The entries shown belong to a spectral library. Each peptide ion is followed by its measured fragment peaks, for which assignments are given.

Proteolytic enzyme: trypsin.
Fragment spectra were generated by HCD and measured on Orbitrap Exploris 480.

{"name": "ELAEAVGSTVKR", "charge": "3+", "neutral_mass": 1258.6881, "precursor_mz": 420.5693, "productMz": [101.07,102.05,110.07,120.08,124.04,129.10,130.07,130.09,136.08,141.07,143.12,147.11,155.08,157.13,158.09,169.13,171.11,173.09,175.12,185.17,197.13,199.18,201.09,209.10,215.14,225.12,229.10,243.13,258.15,260.20,268.17,271.11,272.12,295.68,296.16,303.21,324.19,373.73,398.72,409.25,414.21,422.73,426.56,444.23,450.24,464.76,473.77,491.27,495.73,503.33,509.29,523.26,527.29,531.25,531.76,570.80,580.79,590.36,647.38,659.38,746.45,796.43,817.49,844.46], "relInt": [6,28,39,26,6,51,6,22,14,9,31,32,6,7,10,21,11,35,14,5,48,5,52,11,49,11,15,7,6,10,5,8,28,5,8,6,37,35,6,52,5,9,16,9,20,39,27,10,8,9,25,6,6,16,8,14,17,13,100,6,24,5,19,6], "ion": ["","a1","","","","","","","","","internal AV-CO","","","","y1-NH3","","internal AV","internal AE-CO","y1","","","","internal AE","","a2","b2-H2O","","b2","","","","","internal AEA","y5^2+","b3-H2O","y2","y6^2+","y7^2+","","y8^2+","","","","","","y9-H2O^2+","y9^2+","","","y4","y10^2+","","","","","","","y5","y6","","y7","","y8",""]}
How sure: high, 99%

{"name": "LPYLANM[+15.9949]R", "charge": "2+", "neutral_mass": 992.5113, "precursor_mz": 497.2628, "productMz": [102.05,110.07,115.09,120.08,129.10,130.09,133.04,136.08,141.07,143.08,145.06,147.11,157.13,159.08,173.06,183.15,185.13,187.07,201.12,211.14,229.12,233.09,233.13,242.19,249.16,251.10,257.20,258.11,261.12,275.21,277.15,279.10,288.08,374.21,388.29,391.14,408.72,436.20,440.72,443.23,454.24,489.34,507.23,549.27,556.32,606.78,620.32,635.36,636.41,688.31,689.34,700.40,719.38,735.42,764.39,783.38,796.44,806.46,808.44,816.45,851.43,880.44,907.47,925.48], "relInt": [8,3,5,14,33,11,5,100,7,4,4,23,6,12,8,12,4,13,8,8,4,5,18,3,35,7,4,4,13,14,4,9,9,5,4,4,10,3,41,7,4,8,15,11,10,16,20,4,8,7,4,3,16,4,7,23,12,8,4,7,6,6,4,8], "ion": ["","","","","","","","Y immonium","","","","","","","","a2","","","","b2","","","","","","","","","","","","","","b3","","","y7-CH4SO^2+","y3","y7^2+","y4-CH4SO","","","y4","","y5-CH4SO","","y5","","","","","","y6-CH4SO","","","y6","","","","","","y7","",""]}
How sure: high, 99%

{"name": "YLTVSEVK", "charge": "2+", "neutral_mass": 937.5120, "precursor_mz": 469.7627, "productMz": [101.07,102.05,104.05,110.07,120.08,129.10,130.09,136.08,143.12,147.04,147.11,173.13,187.14,200.14,201.12,207.11,211.14,215.14,217.08,228.13,235.11,237.13,246.18,249.13,249.16,266.16,277.15,284.17,316.15,317.18,329.18,341.22,357.21,362.23,375.22,378.20,379.22,383.24,399.19,417.20,418.21,418.77,431.26,452.24,460.75,462.26,488.27,496.32,498.25,516.27,561.32,569.34,577.35,609.41,633.34,644.36,662.37,672.35,704.38,705.44,706.43,723.45,757.45,775.45], "relInt": [5,2,2,4,5,10,4,100,2,2,10,4,72,3,5,5,2,13,4,3,4,2,14,2,68,5,15,15,3,4,5,4,2,2,2,2,4,5,5,8,3,2,2,2,5,16,2,7,2,2,11,3,3,4,4,2,75,3,2,2,4,32,4,16], "ion": ["","E immonium","","","","y1-H2O","y1-NH3","Y immonium","","","y1","internal TV-CO","","","internal TV","","","","internal SE","","","","y2","","a2","","b2","","internal VSE","","","","y3-H2O","","y3","b3","y7-H2O^2+","","","internal TVSE","","","","","p-H2O^2+","y4","","","","","y5","","","","","y6-H2O","y6","","","","","","y7-H2O","y7"]}
How sure: high, 99%

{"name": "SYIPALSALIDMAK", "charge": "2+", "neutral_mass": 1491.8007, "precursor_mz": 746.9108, "productMz": [101.07,102.05,104.05,112.05,120.08,125.52,129.10,130.09,136.06,136.08,141.10,143.12,147.11,169.10,171.11,173.13,183.15,187.07,201.12,211.14,212.14,223.11,223.13,230.11,240.13,242.15,251.10,260.20,282.18,331.23,349.19,364.19,369.21,402.27,464.22,501.73,553.33,565.31,572.37,577.30,589.24,621.86,687.40,690.38,717.32,737.88,761.42,781.44,789.47,802.43,816.39,848.45,887.44,903.57,961.53,965.49,966.50,1002.45,1006.46,1032.58,1052.52,1073.48,1129.62,1131.64], "relInt": [6,6,5,8,7,4,22,5,4,14,11,6,10,24,6,5,4,5,5,4,4,49,4,4,5,4,76,5,11,4,4,9,4,7,6,9,9,50,5,9,4,7,5,11,4,4,8,8,4,18,5,23,6,4,23,12,7,7,4,17,34,13,100,5], "ion": ["","","M immonium","","","","y1-H2O","y1-NH3","","Y immonium","internal PA-CO","","y1","internal PA","","","internal IP-CO","","y2-NH3","internal IP","","a2","","","","","b2","","internal IPA","","y3","b3","internal PALS","","y4","","internal PALSAL","y11^2+","","y5","","y12^2+","","y6","","","y7","","","","","y8","","","y9","","","","","y10","","","y11",""]}
How sure: high, 99%

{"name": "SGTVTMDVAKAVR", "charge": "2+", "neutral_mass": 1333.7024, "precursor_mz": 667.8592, "productMz": [110.06,110.07,120.08,129.10,136.08,147.11,173.13,175.12,200.10,201.12,218.11,219.15,228.10,229.09,233.13,244.16,246.11,261.12,287.17,299.17,315.20,316.15,327.17,332.16,345.18,345.22,410.20,428.21,445.25,446.22,473.32,489.24,495.77,544.36,545.30,545.79,561.28,586.83,595.83,624.35,643.42,650.34,658.85,672.33,758.45,785.42,786.42,818.38,840.41,889.49,904.49,905.49,917.44,918.45,975.53,976.53,977.47,990.54,1073.51,1089.60,1090.58,1105.58,1132.54,1133.55], "relInt": [5,8,5,18,9,12,29,15,7,13,5,5,23,8,15,10,36,9,5,14,5,6,18,7,6,8,7,10,5,7,7,9,26,15,16,11,7,6,9,6,17,9,20,5,39,7,7,6,8,51,5,9,6,7,5,9,6,100,10,13,8,6,10,18], "ion": ["","","","","","","internal TV-CO","y1","","internal TV","a3","","b3-H2O","","","","b3","","","","","","b4-H2O","internal VTM","b4","y3","","b5-H2O","y8^2+","b5","y4","","y9^2+","y5","y10^2+","","","y11-H2O^2+","y11^2+","y12^2+","y6","","p-H2O^2+","","y7","","","","","y8","","","","","","","","y9","","y10","","","",""]}
How sure: high, 99%

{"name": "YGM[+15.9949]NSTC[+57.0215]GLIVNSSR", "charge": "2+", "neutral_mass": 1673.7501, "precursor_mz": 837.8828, "productMz": [110.07,129.10,136.08,147.11,175.12,201.12,205.06,218.15,221.09,240.13,244.17,262.09,262.15,349.18,368.13,376.22,416.21,446.27,463.23,482.17,505.20,562.29,569.20,653.33,656.32,675.38,706.34,723.37,724.36,746.35,751.40,751.73,752.07,773.38,788.48,797.38,805.89,809.45,816.11,819.40,819.88,820.40,828.89,829.38,831.44,831.78,833.44,845.48,980.48,1000.38,1004.47,1005.51,1079.54,1106.56,1113.47,1127.11,1143.53,1157.57,1175.59,1193.59,1258.66,1290.63,1307.63,1329.65], "relInt": [4,17,8,4,8,3,2,3,5,4,4,5,4,9,10,4,3,3,26,5,3,27,3,3,3,21,3,4,14,6,4,6,5,100,5,3,12,5,3,6,3,9,8,10,4,3,5,23,4,3,3,29,4,27,3,4,9,5,3,17,4,3,16,3], "ion": ["","","Y immonium","","y1","","internal GM[+15.9949]","","b2","","","internal M[+15.9949]N","y2","y3","b3","","","","y4","b4","b5-CH4SO","y5","b5","","","y6","","","","","","","","","","","p-CH4SO^2+","","","","","","","","","","","y8","","b9","","y9","","y10","b10","","","","","y11","","","y12",""]}
How sure: high, 99%